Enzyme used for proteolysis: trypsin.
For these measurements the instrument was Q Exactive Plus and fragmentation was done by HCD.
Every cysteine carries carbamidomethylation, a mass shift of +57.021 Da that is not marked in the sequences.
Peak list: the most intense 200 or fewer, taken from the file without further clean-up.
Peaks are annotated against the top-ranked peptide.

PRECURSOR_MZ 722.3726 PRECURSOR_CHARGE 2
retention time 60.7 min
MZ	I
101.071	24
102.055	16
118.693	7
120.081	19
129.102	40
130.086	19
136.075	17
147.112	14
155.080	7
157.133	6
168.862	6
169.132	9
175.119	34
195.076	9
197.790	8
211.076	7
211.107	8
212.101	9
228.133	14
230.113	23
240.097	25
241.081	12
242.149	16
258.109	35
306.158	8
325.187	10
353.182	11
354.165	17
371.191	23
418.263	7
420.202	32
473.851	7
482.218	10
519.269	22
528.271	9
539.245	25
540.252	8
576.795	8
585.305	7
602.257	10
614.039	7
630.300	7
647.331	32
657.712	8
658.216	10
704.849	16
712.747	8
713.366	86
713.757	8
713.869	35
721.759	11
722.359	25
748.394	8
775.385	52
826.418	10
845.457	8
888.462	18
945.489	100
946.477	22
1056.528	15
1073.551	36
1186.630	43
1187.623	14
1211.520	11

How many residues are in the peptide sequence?
Residue count: 12.

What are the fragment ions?
101.071 [a1], 102.055 [E immonium], 175.119 [y1], 228.133 [int QV], 230.113 [a2], 240.097 [b2-H2O], 241.081 [b2-NH3], 242.149 [int LQ], 258.109 [b2], 306.158 [y2], 353.182 [b3-H2O], 354.165 [b3-NH3], 371.191 [b3], 420.202 [y3], 482.218 [b4-NH3], 519.269 [y4], 539.245 [b5-NH3], 540.252 [b5-NH3 M+1], 585.305 [y10-NH3 2+], 630.300 [y5-NH3], 647.331 [y5], 713.366 [precursor-H2O 2+], 713.869 [precursor-H2O 2+ M+1], 775.385 [y6], 888.462 [y7], 945.489 [y8], 1056.528 [y9-NH3], 1073.551 [y9], 1186.630 [y10], 1187.623 [y10 M+1]

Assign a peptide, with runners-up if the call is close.
QELQGLQQVNMR - firm, 99%

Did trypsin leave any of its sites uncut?
The peptide contains none.

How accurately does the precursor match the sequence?
We calculate m/z 722.3723, so the error is +0.5 ppm.